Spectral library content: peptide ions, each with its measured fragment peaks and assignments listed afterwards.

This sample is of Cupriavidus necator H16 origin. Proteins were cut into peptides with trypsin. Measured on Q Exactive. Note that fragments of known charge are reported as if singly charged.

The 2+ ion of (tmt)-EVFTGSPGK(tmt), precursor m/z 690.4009
173.151	38	?
186.154	31	?
202.084	16	?
230.172	259	whole tag
331.220	80	a1
343.256	12	?
359.215	234	b1
375.234	40	?
376.278	72	y1
430.289	59	a2
433.299	16	y2
458.284	136	b2
472.300	15	?
530.353	243	y3
577.356	40	a3
605.352	87	b3
617.385	49	y4
674.406	97	y5
678.404	11	a4
706.399	54	b4
745.410	11	b5-H2O
763.422	55	b5
767.404	11	?
775.454	96	y6
790.436	28	?
822.458	38	a6
832.443	18	b6-H2O
850.454	105	b6
922.523	94	y7
1021.591	52	y8
1150.633	25	?
1206.665	45	?
1224.678	330	?
1315.804	14	?
1335.774	16	?
1361.791	50	?
1379.799	999	prec
Conf.: firm

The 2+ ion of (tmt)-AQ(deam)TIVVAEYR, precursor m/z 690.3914
100.113	34	?
101.072	59	?
102.056	32	imm. E
110.072	79	?
112.088	53	imm. R-NH3
115.088	28	?
116.072	34	?
120.082	49	?
136.077	144	imm. Y
143.119	38	?
144.078	32	?
158.093	97	y1-NH3
159.092	20	?
167.094	42	?
169.098	20	?
169.135	31	?
171.114	23	?
172.109	33	?
173.151	52	?
175.120	291	y1
186.154	49	?
187.145	52	?
193.098	51	?
197.130	25	?
200.068	27	?
200.104	34	?
201.088	30	?
206.094	29	?
215.140	24	?
226.120	22	?
230.172	362	whole tag
255.149	24	?
258.144	22	?
268.169	36	?
272.126	25	?
273.214	70	a1
287.100	60	?
301.151	21	?
301.209	80	b1
314.186	25	?
321.157	84	y2-NH3
338.184	332	y2
376.278	147	?
402.257	37	a2
430.252	77	b2
433.299	26	?
531.299	101	b3
616.390	30	a4
637.333	32	y5
644.384	177	b4
736.401	37	y6
743.452	251	b5
783.450	54	?
842.522	111	b6
849.486	31	y7
913.557	68	b7
950.532	60	y8
1042.602	76	b8
1079.577	65	y9
1150.615	50	?
1207.641	42	?
1225.659	480	?
1315.807	76	?
1379.780	999	prec
Conf.: firm